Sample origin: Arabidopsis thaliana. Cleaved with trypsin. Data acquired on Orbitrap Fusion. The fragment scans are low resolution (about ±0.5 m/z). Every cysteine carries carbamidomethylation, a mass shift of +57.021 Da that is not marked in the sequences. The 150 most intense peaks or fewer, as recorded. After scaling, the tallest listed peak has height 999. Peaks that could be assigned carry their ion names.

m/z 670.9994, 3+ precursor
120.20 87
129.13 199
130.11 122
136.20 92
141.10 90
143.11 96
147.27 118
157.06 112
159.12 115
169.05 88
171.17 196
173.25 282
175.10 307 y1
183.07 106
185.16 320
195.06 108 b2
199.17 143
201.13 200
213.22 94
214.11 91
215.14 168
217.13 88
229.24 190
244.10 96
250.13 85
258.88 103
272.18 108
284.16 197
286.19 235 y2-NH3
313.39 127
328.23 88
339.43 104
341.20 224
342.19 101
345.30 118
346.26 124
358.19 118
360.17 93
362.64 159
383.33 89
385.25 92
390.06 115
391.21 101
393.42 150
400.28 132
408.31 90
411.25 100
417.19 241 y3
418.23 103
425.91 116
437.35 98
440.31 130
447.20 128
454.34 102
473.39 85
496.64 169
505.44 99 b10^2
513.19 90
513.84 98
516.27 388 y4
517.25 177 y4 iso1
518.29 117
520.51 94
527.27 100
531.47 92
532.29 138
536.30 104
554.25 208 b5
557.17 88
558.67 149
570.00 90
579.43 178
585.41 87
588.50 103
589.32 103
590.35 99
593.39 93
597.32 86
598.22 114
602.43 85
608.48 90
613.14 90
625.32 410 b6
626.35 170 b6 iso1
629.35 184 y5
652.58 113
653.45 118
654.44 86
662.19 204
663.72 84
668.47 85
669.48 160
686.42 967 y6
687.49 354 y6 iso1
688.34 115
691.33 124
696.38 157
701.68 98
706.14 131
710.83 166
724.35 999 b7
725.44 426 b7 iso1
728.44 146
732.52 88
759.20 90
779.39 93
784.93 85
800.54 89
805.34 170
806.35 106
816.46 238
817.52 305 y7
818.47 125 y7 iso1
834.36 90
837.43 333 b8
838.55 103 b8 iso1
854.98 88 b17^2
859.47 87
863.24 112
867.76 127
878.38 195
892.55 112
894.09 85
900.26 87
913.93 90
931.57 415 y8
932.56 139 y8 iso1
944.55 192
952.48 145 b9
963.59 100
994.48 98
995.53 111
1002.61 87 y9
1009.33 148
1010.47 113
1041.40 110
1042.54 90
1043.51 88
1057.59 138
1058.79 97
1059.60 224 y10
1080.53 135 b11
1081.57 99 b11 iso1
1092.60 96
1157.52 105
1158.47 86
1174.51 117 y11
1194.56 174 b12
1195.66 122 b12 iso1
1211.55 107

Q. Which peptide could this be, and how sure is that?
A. HGPFDAVIDGANMGLVNQR [very strong, 99%]

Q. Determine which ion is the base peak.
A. The peak at m/z 724.35 comes from b7, that is, the first 7 residues (HGPFDAV), charge 1+.

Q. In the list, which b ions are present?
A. b2, b5, b6, b7, b8, b9, b10, b11, b12 and b17.